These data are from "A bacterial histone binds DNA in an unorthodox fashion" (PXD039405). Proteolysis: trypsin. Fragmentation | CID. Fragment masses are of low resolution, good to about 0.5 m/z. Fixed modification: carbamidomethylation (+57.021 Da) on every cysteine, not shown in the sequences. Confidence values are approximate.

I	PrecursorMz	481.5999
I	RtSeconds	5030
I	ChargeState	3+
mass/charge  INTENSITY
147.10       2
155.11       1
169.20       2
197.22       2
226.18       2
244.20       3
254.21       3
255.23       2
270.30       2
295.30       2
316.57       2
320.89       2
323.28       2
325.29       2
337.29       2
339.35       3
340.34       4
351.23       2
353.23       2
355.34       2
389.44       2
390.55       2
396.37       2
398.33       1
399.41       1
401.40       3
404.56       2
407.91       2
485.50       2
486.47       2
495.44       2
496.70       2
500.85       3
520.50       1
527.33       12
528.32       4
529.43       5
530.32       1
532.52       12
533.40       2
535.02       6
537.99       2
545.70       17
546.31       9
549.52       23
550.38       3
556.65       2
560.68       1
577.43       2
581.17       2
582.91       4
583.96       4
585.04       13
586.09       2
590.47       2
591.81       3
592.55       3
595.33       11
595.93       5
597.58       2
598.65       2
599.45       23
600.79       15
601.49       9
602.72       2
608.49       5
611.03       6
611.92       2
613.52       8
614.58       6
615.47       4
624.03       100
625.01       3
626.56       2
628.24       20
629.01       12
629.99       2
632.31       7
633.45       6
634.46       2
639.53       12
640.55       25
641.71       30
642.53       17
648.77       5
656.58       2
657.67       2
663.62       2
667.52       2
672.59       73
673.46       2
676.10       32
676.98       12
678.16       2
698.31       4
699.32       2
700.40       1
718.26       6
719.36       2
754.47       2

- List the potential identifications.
  VPGVTEDISRLEK
How sure: high

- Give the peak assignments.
  197.22 b2
226.18 a3
254.21 b3
495.44 y8^2
527.33 y4-18
545.70 y9^2
595.33 y10^2
624.03 y11^2
632.31 y5
672.59 y12^2
698.31 b7
699.32 b7 M+1